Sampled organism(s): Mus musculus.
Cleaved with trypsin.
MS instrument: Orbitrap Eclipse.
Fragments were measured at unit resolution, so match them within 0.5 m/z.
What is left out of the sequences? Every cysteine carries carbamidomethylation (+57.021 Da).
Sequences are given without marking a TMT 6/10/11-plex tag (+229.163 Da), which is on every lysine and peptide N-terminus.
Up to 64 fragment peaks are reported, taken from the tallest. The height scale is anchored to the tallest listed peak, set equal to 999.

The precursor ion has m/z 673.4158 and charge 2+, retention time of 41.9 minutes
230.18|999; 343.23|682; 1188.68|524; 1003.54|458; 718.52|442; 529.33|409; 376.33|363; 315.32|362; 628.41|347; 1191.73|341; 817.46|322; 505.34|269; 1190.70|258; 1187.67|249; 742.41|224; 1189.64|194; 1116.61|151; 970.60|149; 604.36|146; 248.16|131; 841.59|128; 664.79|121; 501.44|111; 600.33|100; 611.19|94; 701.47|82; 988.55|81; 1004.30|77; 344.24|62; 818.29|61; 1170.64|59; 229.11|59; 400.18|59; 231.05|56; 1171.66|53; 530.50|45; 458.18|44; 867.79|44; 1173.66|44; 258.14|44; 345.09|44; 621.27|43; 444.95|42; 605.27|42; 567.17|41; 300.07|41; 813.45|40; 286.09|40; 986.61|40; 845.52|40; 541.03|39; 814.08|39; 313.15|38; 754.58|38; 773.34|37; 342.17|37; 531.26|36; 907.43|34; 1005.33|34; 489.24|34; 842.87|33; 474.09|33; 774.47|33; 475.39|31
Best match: LWVNVEK - 0.99
Calculated mass: 1344.8171 Da | Matched intensity: 51% | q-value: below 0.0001 | Species: Mus musculus | Precursor neutral mass: 1344.817 Da
Interpreted peaks:
b1 343.23
y6 1003.54
y4 718.52
b2 529.33
y1 376.33
a1 315.32
b3 628.41
y5 817.46
y2 505.34
b4 742.41
b6 970.60
y3 604.36
b5 841.59
a2 501.44
a3 600.33
y4-NH3 701.47
y5 13C 818.29
b2 13C 530.50
y3 13C 605.27
y6-NH3 986.61